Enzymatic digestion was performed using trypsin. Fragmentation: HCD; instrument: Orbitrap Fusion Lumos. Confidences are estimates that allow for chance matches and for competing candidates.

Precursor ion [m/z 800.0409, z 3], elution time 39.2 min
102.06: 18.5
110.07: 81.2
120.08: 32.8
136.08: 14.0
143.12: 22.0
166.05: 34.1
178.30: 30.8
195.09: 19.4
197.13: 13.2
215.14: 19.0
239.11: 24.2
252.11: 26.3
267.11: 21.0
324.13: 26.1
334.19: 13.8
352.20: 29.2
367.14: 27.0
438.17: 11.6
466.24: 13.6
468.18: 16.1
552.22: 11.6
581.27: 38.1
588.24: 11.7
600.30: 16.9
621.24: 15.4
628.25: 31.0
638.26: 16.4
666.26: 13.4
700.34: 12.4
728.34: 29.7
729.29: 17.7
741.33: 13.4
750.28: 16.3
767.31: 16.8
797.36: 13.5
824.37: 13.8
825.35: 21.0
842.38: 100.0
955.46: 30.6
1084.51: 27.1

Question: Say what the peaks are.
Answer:
102.06	imm E
110.07	imm H
120.08	imm F
166.05	y1
195.09	internal GH
197.13	b2-H2O
215.14	b2
239.11	internal TH
252.11	internal HN
267.11	internal HE
324.13	internal GHE
334.19	b3-H2O
352.20	b3
367.14	internal HND
438.17	internal NGHE
466.24	b4
468.18	internal THND
581.27	b5
588.24	y5
700.34	a6
728.34	b6
824.37	b7-H2O
825.35	b7-NH3
842.38	b7
955.46	b8
1084.51	b9

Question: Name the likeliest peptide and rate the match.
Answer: LTHNDFNIEIGITNNNGHEVM[Oxidation] (99%)